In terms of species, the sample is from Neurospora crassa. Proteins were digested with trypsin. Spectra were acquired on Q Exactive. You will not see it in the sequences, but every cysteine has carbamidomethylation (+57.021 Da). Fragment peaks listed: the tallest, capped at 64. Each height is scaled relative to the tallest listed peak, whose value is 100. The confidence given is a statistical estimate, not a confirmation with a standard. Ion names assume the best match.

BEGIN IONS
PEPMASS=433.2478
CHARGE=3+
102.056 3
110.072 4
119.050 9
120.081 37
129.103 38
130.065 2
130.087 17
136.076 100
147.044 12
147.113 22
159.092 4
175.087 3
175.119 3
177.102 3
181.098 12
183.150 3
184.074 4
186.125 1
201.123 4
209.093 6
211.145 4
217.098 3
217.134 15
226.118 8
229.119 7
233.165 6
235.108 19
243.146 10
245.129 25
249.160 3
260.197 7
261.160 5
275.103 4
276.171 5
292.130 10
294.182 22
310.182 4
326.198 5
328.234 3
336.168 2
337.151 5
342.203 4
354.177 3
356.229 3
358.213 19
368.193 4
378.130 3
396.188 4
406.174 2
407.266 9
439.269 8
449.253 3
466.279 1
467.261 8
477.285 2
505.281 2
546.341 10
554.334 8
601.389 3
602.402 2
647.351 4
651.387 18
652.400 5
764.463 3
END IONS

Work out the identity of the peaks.
mz,ion
147.113,y1+
294.182,y2+
407.266,y3+
554.334,y4+
651.387,y5+
326.198,y5++
292.130,b2+
406.174,b3+
647.351,b5+
129.103,y1-H2O+
130.087,y1-NH3+
276.171,y2-H2O+
275.103,b2-NH3+
183.150,internal LP-CO
211.145,internal LP
217.134,internal PF-CO
233.165,internal FL-CO
243.146,internal NK
245.129,internal PF
261.160,internal FL
356.229,internal NKL
358.213,internal LPF
505.281,internal PFLF
120.081,imm(F)
136.076,imm(Y)

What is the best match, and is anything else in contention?
YQNKLPFLFK (prob. 0.99)

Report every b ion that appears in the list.
b2, b3 and b5.